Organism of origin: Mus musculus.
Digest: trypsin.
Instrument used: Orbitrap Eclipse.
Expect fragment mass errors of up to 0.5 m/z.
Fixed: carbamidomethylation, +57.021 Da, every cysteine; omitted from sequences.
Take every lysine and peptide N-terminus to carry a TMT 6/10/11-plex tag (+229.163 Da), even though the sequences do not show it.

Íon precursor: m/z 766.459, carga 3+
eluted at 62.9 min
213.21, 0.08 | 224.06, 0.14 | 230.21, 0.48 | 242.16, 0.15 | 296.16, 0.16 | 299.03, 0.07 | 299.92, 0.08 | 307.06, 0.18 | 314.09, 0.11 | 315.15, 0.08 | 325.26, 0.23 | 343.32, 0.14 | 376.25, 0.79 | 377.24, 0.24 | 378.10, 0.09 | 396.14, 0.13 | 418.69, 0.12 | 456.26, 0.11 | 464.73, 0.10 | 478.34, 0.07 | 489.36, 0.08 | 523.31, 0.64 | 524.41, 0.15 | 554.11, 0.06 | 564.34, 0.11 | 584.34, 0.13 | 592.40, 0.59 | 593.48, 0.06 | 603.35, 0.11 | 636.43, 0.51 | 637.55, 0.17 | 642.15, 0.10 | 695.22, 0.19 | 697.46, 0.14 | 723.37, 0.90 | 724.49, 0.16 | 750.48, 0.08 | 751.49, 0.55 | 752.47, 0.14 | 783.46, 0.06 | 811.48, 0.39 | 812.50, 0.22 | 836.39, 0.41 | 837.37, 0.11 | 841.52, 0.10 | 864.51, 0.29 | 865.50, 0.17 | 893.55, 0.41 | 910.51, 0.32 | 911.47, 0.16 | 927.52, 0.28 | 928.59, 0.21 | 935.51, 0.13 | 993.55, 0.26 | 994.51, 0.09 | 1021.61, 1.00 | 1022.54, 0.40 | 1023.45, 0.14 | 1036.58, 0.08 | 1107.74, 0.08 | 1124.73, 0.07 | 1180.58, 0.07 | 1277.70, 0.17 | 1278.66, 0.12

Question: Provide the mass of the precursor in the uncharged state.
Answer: The expression (m/z − 1.00728) × 3 evaluates to 2296.355 Da.

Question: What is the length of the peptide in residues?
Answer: The peptide is 16 residues long.

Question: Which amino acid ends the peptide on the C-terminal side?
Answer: Lysine, i.e. K.

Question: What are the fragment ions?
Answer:
* 376.25 = y1 +K
* 489.36 = y2 +L
* 603.35 = y3 +N
* 927.52 = y6 +PLN
* 695.22 = y10^2
* 343.32 = b1 +I
* 456.26 = b2 +L
* 584.34 = b3 +Q
* 697.46 = b4 +L
* 811.48 = b5 +N
* 1124.73 = b8 +PDT
* 636.43 = b9^2 +F
* 910.51 = y6-NH3
* 783.46 = a5
* 377.24 = y1 M+1
* 911.47 = y6-NH3 M+1
* 928.59 = y6 M+1

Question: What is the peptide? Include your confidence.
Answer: {"ILQLNPDTFVPLNNLK": 0.99}

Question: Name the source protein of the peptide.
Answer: Leucine-rich repeat-containing protein 19 (Lrrc19, Q8BZT5), residues 131 to 146.

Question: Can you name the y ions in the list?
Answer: y1, y2, y3, y6 and y10.